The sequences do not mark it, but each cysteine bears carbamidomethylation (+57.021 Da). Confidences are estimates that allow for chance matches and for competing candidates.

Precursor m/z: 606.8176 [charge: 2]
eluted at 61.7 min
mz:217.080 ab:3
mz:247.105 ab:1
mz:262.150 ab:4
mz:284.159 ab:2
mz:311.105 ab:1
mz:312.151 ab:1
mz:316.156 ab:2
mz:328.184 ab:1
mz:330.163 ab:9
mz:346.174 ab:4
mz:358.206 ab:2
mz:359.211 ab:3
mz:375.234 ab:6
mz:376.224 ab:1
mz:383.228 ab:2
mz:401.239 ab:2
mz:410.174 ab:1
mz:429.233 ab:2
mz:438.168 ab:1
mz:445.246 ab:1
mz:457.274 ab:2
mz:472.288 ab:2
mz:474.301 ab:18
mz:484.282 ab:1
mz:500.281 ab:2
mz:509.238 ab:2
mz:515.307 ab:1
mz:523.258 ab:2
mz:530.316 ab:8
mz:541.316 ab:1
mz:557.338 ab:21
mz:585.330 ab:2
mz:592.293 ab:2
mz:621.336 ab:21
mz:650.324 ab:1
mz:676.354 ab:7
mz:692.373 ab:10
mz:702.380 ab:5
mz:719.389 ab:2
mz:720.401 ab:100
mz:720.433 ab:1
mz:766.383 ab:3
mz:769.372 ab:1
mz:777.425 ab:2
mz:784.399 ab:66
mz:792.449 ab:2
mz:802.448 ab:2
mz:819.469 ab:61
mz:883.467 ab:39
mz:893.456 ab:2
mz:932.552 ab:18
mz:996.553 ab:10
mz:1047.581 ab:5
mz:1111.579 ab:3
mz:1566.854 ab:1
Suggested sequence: TDIVYM[+15.9949]VLSR [near certain]
Mods: oxidation on M6; Bonds covered: 8 of 9; Order not shown by the fragments: S9-R10
Annotation:
217.080	b2
262.150	y2
312.151	b3-H2O
328.184	int(DIV)
330.163	b3
358.206	y3-NH3
375.234	y3
376.224	int(IVY)
401.239	a4
410.174	int(VYM[+15.9949])
429.233	b4
457.274	y4-NH3
474.301	y4
509.238	int(VYM[+15.9949]V)
523.258	int(IVYM[+15.9949])
557.338	y5-CH4SO
592.293	b5
621.336	y5
720.401	y6-CH4SO
766.383	y6-H2O
784.399	y6
819.469	y7-CH4SO
883.467	y7
932.552	y8-CH4SO
996.553	y8
1047.581	y9-CH4SO
1111.579	y9

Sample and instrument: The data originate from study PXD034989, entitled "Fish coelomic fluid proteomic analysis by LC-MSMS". Proteins were subjected to digestion with trypsin. Acquisition instrument: timsTOF Pro.